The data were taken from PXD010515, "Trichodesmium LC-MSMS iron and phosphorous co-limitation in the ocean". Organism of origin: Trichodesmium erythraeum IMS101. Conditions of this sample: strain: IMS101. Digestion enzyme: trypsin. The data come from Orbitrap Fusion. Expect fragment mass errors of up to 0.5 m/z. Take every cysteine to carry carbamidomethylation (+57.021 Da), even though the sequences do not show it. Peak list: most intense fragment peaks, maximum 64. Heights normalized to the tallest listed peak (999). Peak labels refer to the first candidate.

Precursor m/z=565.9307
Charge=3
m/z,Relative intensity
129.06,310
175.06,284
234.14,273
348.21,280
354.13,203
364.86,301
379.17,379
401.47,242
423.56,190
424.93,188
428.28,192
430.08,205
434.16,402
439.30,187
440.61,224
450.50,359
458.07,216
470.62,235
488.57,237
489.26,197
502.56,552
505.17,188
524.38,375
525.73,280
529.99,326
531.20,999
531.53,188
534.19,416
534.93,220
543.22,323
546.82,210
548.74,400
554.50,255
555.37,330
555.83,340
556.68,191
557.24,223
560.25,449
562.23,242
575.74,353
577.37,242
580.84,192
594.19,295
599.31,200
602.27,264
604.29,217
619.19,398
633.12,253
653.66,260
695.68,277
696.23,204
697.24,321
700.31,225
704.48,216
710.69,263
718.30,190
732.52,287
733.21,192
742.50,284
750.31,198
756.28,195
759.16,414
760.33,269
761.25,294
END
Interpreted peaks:
* 531.20 = b9++
* 560.25 = precursor-H2O+++
* 534.19 = y8++
* 759.16 = b6+
* 761.25 = b12++
* 175.06 = y1+
Leading candidate: HLSYEEVSDWQFR (prob. 0.75)
Precursor neutral mass: 1694.770 Da